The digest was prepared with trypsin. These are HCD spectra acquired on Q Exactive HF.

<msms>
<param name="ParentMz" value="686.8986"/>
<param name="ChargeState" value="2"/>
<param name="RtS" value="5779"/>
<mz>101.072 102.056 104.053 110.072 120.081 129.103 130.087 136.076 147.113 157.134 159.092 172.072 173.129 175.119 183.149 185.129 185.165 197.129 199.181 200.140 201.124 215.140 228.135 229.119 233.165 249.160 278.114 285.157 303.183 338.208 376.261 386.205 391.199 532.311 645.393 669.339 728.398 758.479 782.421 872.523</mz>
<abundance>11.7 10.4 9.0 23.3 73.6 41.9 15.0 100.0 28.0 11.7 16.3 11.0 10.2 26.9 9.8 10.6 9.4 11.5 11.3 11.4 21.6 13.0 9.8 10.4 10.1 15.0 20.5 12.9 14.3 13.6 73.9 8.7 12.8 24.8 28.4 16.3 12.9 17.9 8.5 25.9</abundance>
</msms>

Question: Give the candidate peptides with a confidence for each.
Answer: [-17.0265]-QILYNLLSNAIK (very high)

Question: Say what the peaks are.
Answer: 101.072 -> Imm-Q, 129.103 -> y1-H2O, 130.087 -> y1-NH3, 136.076 -> Imm-Y, 147.113 -> y1, 197.129 -> a2, 338.208 -> b3, 386.205 -> int LSNA, 391.199 -> int LYN, 532.311 -> y5, 645.393 -> y6, 728.398 -> b6, 758.479 -> y7, 872.523 -> y8